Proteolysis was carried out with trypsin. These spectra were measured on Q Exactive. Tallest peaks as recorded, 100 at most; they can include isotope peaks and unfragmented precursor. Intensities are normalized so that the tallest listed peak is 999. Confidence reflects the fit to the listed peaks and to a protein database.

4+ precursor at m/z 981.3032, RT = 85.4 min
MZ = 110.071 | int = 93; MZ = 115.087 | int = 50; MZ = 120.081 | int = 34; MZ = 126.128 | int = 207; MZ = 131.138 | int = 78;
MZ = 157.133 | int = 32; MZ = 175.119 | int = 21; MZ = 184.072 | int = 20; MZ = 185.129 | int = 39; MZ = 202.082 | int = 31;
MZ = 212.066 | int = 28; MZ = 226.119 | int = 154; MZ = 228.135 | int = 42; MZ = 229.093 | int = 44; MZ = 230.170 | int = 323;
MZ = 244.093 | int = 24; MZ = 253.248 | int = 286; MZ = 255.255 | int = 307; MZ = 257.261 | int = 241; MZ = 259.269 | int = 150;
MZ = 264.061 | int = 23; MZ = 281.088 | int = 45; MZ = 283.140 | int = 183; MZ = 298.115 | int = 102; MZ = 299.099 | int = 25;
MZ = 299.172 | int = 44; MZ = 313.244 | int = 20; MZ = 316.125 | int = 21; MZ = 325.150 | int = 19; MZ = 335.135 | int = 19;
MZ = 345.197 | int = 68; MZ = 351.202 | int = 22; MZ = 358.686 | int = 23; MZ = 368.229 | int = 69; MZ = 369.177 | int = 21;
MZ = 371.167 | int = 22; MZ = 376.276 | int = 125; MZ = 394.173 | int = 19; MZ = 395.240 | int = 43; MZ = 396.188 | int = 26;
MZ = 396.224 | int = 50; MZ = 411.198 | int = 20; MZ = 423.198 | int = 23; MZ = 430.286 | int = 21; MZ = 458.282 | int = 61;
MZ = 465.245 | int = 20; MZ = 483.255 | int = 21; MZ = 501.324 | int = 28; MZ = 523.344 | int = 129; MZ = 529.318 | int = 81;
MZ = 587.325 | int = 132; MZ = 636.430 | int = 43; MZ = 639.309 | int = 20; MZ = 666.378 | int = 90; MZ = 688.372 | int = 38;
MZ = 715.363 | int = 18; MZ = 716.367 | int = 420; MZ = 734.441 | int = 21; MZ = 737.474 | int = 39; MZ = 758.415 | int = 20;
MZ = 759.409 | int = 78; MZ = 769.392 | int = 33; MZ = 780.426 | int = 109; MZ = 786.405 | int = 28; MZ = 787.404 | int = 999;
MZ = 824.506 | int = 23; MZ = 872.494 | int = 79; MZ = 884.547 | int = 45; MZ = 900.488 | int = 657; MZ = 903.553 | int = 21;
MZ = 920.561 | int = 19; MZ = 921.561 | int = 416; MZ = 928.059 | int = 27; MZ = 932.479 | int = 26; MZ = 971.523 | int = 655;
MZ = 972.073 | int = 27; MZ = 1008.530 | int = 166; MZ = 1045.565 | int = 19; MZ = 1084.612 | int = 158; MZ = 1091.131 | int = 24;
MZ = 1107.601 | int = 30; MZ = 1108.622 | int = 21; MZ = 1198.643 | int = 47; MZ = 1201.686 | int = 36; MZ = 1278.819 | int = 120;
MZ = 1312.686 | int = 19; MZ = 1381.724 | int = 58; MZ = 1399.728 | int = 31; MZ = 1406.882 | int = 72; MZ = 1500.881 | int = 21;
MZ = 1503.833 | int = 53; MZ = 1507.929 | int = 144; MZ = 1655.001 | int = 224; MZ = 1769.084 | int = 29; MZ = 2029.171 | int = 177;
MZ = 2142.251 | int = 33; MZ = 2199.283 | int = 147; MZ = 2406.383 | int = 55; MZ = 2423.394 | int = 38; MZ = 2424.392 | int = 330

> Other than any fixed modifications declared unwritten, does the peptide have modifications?
Yes. The peptide carries the following: a TMT 6/10/11-plex tag on the N-terminus, a TMT 6/10/11-plex tag on K24 and a TMT 6/10/11-plex tag on K30.

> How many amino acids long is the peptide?
It has 30 residues.

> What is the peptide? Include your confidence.
(tmt)-DLEEAIALNNSVPQGLSSSIFTQK(tmt)PSTIFK(tmt)
Estimated confidence: confident, 99%

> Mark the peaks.
787.404 b5, 900.488 b6, 971.523 b7, 716.367 b4, 921.561 y6, 2424.392 y18, 230.170 tag ion, 1655.001 y10, 126.128 reporter ion, 283.140 int(PQG), 2029.171 y14, 1084.612 b8, 226.119 int(PQ), 2199.283 y16, 1507.929 y9, 587.325 b3, 523.344 y2, 376.276 y1, 1278.819 y7, 298.115 int(NNS-H2O), 872.494 a6, 131.138 reporter ion, 759.409 a5, 1406.882 y8, 345.197 b1, 458.282 b2, 1381.724 b11-H2O, 2406.383 y18-H2O, 396.224 int(PQGL), 1198.643 b9, 884.547 y11++, 299.172 int(ALN), 229.093 int(NN), 636.430 y3, 228.135 int(LN), 185.129 int(AI), 737.474 y4, 688.372 a4, 120.081 immonium F, 2142.251 y15, 769.392 b5-H2O, 157.133 int(AI-CO), 1399.728 b11, 202.082 int(NS), 928.059 y12++, 1091.131 y16-H2O++, 824.506 y5, 430.286 a2, 483.255 int(PQGLS), 734.441 int(FTQK(tmt)), 903.553 y6-H2O, 316.125 int(NNS), 184.072 int(NS-H2O), 1312.686 b10

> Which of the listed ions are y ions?
y1, y2, y3, y4, y5, y6, y7, y8, y9, y10, y11, y12, y14, y15, y16 and y18.

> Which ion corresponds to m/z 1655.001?
At m/z 1655.001 the ion is y10, which denotes the last 10 residues (FTQKPSTIFK), charge 1+.

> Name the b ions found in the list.
b1, b2, b3, b4, b5, b6, b7, b8, b9, b10 and b11.

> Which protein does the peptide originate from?
Aldehyde dehydrogenase family 7 member A1 (P25795, Pisum sativum), residues 409 to 438; number of other genes with the same peptide: 1.